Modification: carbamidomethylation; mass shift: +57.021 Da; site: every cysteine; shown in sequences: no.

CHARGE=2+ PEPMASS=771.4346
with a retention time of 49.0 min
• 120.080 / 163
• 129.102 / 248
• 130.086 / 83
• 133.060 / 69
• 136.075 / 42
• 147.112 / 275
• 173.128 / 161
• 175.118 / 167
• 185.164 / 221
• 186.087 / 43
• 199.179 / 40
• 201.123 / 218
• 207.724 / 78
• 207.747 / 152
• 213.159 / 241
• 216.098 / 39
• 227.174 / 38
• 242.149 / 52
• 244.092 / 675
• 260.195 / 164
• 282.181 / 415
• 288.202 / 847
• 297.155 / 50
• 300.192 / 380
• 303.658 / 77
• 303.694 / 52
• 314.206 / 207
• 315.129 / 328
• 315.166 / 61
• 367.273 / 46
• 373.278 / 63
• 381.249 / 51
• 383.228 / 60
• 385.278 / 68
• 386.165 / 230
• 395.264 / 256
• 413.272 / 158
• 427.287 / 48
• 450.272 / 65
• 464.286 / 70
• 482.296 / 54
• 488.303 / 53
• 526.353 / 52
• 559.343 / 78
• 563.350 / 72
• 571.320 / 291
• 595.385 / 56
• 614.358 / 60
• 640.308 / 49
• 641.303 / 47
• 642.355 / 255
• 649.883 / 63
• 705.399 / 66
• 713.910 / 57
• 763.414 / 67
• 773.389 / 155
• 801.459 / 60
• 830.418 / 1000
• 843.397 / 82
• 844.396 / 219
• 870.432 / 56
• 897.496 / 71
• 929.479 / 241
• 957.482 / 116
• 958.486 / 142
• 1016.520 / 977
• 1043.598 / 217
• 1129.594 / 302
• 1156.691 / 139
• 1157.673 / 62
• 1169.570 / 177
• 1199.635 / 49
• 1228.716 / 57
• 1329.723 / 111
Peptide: DQAALNKELADLLK
Estimated confidence: 99%
Molecular formula: C67H116N18O23
Mass error: +5.6 ppm
Matched intensity: 26%
Cleavages seen: 12 of 13
Order not shown by the fragments: N6-K7
Fragment assignments: 129.102 [y1-H2O], 130.086 [y1-NH3], 147.112 [y1], 216.098 [a2], 244.092 [b2], 260.195 [y2], 315.129 [b3], 373.278 [y3], 386.165 [b4], 488.303 [y4], 559.343 [y5], 614.358 [y11++], 649.883 [y12++], 705.399 [y13-NH3++], 713.910 [y13++], 801.459 [y7], 870.432 [b8], 1043.598 [y9], 1156.691 [y10], 1169.570 [b11]

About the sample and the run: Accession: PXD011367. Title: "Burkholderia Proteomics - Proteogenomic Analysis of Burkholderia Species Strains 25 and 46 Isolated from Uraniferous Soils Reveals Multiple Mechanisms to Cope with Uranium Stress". Source species: Burkholderia sp. H5.7(2011). Peptides were produced with trypsin as the protease. Mass spectrometer used: Q Exactive.